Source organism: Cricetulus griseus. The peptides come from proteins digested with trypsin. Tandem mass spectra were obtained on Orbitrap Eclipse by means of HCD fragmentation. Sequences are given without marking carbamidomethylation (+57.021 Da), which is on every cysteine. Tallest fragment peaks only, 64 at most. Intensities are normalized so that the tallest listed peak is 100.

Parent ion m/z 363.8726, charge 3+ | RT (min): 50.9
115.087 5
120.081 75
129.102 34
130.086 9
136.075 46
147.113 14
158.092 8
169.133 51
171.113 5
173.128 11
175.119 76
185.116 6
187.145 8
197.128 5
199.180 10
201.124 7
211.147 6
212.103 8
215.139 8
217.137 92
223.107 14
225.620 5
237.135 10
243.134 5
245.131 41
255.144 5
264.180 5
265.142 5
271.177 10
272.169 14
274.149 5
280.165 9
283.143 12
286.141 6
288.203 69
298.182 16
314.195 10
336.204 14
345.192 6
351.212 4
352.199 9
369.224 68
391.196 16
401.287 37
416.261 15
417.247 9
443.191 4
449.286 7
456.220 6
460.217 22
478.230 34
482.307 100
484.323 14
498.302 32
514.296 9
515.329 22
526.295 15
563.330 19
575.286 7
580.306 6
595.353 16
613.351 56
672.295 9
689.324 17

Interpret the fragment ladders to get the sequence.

The precursor ion (m/z 363.8726, charge 3+) has a neutral mass of 1088.596 Da.

y series, read from the C-terminus, starting from water plus a proton (19.018):
y1 175.119: +156.101 = R
y2 288.203: +113.084 = L/I
y3 401.287: +113.084 = L/I
y4 515.329: +114.042 = N
Going from the last y ion to the whole peptide (MH+): 574.27 = an open gap

b series read N-terminus first; origin at a proton (1.007):
b(n) 391.196: +390.189 = an open gap
b(n) 478.230: +87.034 = S
b(n) 575.286: +97.056 = P
b(n) 689.324: +114.038 = N
Interval from the last b ion to the full peptide (MH+ less H2O): 382.27 = an open gap

From these steps alone: {390.189}SPNLLR. Each L may be isoleucine.

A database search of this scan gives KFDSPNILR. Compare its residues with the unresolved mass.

- KFD: calculated 390.190, observed 390.189
Calculated mass 1088.598 Da; observed 1088.596 Da.

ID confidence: 0.99
Explained peaks: immonium F at 120.081 | y1-NH3 at 158.092 | y1 at 175.119 | y2-NH3 at 271.177 | y2 at 288.203 | y5-NH3++ at 298.182 | b3 at 391.196 | y3 at 401.287 | b4-H2O at 460.217 | b4 at 478.230 | y4-NH3 at 498.302 | y4 at 515.329 | b5 at 575.286 | y5-NH3 at 595.353 | b6-NH3 at 672.295 | b6 at 689.324